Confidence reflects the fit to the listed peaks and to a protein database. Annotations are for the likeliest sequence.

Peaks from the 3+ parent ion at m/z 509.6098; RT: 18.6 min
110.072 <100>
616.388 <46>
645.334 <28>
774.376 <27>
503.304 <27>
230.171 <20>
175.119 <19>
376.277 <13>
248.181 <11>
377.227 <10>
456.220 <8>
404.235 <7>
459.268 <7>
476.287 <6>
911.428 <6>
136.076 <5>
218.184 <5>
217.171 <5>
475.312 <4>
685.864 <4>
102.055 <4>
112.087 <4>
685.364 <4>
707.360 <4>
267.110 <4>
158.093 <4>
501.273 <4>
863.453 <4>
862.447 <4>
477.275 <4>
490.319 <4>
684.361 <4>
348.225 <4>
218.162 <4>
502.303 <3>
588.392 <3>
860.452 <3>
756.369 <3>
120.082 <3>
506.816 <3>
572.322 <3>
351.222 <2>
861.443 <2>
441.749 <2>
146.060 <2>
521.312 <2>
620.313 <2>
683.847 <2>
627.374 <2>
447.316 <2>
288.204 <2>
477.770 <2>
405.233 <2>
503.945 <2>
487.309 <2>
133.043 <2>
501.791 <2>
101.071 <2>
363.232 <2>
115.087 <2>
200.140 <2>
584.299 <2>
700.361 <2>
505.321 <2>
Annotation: 102.055 [E immonium] | 110.072 [H immonium] | 112.087 [R-17 immonium] | 158.093 [y1-17] | 175.119 [y1] | 230.171 [whole tag] | 267.110 [internal-HE] | 288.204 [y2] | 377.227 [b5^2+] | 404.235 [b2] | 441.749 [b6^2+] | 456.220 [y8^2+] | 459.268 [y4] | 475.312 [a3] | 503.304 [b3] | 588.392 [a4] | 616.388 [b4] | 620.313 [b10^2+] | 645.334 [y6] | 756.369 [y7-18] | 774.376 [y7] | 911.428 [y8]
Rank 1: [TMT6plex]-SSVLHEGEGNIR
Reliability: high
Mods: a TMT 6/10/11-plex tag on the N-terminus | Molecular formula: C61[13C]4H108N19[15N]O22 | Monoisotopic mass: 1525.8052 Da | Precursor mass error: +1.6 ppm | Explained intensity: 70% | Bonds covered: 8 of 11 | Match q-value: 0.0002 | Precursor neutral mass: 1525.808 Da

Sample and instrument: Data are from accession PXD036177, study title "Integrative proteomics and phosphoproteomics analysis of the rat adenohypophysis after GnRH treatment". Taxonomy: Rattus norvegicus. Recorded for this sample: material: adenohypophysis; multiplexed conditions: negative control and GnRH (gonadorelin) treated. Enzyme used for proteolysis: trypsin. Instrument used: Q Exactive HF. Fragmentation used: HCD.